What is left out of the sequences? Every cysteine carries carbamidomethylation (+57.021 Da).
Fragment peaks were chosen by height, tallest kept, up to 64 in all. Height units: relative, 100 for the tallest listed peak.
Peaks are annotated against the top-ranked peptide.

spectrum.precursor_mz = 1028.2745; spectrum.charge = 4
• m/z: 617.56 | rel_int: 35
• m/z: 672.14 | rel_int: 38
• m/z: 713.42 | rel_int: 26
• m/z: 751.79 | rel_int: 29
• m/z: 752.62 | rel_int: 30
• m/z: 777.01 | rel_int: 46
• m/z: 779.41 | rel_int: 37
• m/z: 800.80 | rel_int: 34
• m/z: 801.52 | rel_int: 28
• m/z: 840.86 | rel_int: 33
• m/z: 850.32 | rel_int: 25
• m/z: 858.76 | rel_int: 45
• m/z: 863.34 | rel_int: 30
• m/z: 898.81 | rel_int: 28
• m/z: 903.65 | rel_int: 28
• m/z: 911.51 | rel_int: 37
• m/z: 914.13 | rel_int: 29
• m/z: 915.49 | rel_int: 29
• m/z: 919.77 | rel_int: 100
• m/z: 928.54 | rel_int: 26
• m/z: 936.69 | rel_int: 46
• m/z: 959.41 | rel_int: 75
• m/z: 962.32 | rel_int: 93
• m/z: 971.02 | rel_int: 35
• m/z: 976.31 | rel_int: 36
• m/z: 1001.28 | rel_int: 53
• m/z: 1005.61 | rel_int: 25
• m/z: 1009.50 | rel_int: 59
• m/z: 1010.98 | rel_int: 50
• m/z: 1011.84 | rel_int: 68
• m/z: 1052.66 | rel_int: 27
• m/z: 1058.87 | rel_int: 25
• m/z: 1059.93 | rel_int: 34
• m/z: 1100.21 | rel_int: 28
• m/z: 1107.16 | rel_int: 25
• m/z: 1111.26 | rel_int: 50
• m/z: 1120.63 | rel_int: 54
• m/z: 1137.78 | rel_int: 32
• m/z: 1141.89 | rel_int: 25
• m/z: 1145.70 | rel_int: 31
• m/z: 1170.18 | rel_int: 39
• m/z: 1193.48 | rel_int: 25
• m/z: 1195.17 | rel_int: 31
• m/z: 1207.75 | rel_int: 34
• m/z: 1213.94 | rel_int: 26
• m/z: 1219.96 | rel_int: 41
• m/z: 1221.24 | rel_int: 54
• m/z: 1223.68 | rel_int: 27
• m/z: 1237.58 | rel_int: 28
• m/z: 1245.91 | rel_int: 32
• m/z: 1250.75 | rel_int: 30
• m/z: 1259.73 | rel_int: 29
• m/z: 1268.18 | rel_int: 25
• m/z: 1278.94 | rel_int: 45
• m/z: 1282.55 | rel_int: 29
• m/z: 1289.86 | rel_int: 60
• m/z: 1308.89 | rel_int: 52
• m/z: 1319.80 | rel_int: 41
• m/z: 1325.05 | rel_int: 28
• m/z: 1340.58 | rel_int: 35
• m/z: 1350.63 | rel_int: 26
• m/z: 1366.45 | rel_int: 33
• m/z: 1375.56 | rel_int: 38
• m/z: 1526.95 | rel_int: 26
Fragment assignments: none
Proposed sequence: none found

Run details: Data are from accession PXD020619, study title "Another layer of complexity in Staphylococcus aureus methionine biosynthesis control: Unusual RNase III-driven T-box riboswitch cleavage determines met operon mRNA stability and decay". The analysed material came from Staphylococcus aureus subsp. aureus str. Newman. The peptides come from proteins digested with trypsin. Precursor fragmentation: CID. The fragment scans are low resolution (about ±0.5 m/z).